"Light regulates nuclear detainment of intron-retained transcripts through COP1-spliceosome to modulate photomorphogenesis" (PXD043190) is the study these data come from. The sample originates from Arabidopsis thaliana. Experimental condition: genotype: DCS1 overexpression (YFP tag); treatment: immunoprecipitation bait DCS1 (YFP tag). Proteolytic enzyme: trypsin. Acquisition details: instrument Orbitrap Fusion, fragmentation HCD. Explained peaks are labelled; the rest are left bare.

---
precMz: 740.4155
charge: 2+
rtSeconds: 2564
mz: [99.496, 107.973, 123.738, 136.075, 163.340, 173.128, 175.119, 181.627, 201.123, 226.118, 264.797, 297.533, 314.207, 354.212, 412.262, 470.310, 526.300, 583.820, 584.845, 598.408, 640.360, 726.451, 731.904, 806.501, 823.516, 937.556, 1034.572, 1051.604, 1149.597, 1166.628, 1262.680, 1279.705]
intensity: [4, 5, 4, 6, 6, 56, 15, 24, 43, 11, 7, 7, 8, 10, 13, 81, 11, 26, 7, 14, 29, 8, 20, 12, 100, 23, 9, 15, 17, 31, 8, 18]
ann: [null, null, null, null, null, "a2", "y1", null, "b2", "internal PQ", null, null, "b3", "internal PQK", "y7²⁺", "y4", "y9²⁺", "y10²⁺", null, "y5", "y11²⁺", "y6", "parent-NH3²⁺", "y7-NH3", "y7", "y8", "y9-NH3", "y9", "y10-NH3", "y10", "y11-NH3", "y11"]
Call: SILDNNPQKPVVR, probability 99%
Formula: C64H110N20O20
Calculated monoisotopic mass: 1478.8205 Da
Precursor error: -2.8 ppm
Matched intensity: 89%
Bond coverage: 9 of 12
Measured neutral mass: 1478.816 Da
Termini: one end was not made by the enzyme
Order not shown by the fragments: S1-I2, P10-V12